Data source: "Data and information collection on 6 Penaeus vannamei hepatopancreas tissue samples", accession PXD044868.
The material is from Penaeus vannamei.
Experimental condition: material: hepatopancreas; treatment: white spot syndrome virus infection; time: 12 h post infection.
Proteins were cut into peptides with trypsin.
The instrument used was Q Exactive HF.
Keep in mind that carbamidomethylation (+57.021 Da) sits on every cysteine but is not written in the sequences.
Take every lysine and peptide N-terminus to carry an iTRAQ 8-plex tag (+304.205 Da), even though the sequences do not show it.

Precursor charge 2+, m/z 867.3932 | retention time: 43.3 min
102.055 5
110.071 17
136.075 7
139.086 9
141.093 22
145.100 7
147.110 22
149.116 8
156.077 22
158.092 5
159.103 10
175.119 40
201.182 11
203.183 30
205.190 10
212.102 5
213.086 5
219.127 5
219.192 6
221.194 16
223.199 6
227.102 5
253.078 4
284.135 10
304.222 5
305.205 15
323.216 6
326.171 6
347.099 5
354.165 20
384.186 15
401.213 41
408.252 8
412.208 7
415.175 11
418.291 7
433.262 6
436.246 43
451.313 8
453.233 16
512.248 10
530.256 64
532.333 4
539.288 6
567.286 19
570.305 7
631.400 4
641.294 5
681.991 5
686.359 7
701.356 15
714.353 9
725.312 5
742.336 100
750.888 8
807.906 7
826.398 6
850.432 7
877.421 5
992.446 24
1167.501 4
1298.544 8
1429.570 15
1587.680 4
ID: MMFYDPDEPER
Conf.: 99%
Also possible: none close
Chemical formula: C69[13C]7H112N17[15N]O24S2; Share of listed intensity explained: 51%; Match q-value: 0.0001; From protein: Sphingomyelin phosphodiesterase (C7M84_008784, A0A3R7PP68); Location: 311-321; Peptide ends: one end was not made by the enzyme; Order not shown by the fragments: P6-D7, P9-E10
Annotated peaks: 175.119 is y1; 401.213 is y3; 530.256 is y4; 742.336 is y6; 1167.501 is y9; 1298.544 is y10; 436.246 is b1; 567.286 is b2; 714.353 is b3; 877.421 is b4; 992.446 is b5; 158.092 is y1-NH3; 384.186 is y3-NH3; 512.248 is y4-H2O; 725.312 is y6-NH3; 408.252 is a1; 539.288 is a2; 686.359 is a3; 213.086 is int. DP; 227.102 is int. EP; 102.055 is imm(E); 136.075 is imm(Y)